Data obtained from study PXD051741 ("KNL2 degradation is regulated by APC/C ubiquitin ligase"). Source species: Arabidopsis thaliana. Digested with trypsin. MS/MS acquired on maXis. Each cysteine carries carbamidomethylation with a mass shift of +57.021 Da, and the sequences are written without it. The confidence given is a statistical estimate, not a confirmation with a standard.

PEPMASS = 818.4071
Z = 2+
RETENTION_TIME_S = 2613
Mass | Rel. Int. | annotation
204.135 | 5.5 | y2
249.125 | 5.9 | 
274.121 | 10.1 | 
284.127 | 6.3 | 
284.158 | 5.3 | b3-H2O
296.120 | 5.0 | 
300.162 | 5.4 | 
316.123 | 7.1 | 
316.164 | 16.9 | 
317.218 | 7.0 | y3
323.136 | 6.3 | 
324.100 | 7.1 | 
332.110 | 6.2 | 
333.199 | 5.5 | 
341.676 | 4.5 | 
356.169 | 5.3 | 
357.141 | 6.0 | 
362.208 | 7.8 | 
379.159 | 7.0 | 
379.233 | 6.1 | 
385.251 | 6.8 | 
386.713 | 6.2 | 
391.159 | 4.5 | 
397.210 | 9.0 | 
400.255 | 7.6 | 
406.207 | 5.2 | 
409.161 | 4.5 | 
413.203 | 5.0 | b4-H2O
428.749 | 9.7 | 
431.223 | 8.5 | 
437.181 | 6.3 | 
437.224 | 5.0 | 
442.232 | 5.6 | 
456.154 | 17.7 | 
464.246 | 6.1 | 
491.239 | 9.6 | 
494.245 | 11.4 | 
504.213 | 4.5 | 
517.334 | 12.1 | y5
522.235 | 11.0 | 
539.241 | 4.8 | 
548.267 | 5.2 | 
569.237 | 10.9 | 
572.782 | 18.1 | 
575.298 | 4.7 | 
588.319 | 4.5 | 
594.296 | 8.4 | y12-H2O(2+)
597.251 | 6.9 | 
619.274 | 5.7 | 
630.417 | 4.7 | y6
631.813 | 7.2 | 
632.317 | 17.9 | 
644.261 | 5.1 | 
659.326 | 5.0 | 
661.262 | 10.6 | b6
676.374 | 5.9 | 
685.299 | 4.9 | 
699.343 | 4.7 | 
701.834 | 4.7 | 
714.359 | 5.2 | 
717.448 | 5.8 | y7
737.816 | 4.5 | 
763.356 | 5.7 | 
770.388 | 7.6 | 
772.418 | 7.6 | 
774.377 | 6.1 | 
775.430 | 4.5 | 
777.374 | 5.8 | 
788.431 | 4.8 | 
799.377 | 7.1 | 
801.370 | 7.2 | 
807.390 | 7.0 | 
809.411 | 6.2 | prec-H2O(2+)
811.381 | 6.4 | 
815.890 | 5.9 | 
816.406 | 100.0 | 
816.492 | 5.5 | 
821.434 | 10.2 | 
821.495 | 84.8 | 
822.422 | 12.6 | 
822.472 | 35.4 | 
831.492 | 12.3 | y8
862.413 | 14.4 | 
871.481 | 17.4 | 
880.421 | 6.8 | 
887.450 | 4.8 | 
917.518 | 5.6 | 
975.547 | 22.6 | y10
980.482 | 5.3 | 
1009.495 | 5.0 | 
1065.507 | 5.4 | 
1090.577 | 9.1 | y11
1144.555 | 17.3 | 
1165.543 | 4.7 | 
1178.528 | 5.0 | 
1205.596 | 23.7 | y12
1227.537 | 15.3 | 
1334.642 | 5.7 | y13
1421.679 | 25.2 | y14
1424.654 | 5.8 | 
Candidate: ITSEDDGSNSLSILGK [near certain]
PTMs: none | Calculated mass: 1634.7999 Da | Precursor error: -0.2 ppm | Share of listed intensity explained: 17% | Backbone bonds with an ion: 11 of 15